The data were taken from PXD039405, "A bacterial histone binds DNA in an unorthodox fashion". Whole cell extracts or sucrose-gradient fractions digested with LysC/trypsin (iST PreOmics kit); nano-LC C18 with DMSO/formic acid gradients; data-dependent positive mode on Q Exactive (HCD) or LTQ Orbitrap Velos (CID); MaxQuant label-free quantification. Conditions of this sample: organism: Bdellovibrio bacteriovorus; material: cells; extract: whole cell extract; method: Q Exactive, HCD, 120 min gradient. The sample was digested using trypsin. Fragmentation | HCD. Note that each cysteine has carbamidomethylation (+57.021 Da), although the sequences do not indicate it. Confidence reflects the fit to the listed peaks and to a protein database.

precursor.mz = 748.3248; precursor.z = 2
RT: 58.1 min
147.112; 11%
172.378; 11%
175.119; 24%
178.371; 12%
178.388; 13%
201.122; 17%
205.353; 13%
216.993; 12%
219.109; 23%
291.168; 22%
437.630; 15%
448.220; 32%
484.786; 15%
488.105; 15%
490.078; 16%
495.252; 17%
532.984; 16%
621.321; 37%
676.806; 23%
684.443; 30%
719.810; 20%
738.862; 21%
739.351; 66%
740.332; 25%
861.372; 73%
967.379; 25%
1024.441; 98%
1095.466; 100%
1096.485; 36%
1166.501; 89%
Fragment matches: y(1) (147.11); y(3) (291.17); y(5) (495.25); y(9) (861.37); y(10) (1024.44); y(11) (1095.47); y(12) (1166.50); y(15)++ (719.81)
Interpretation: GSGQAAYGASEGFGSK + a sodium ion in place of a proton (+21.982 Da) (site open) (90%)
From protein: FHA domain-containing protein (B9G79_14330, A0A1Z3NAZ7)
Protein positions: 575-590
Protein's organism: Bdellovibrio bacteriovorus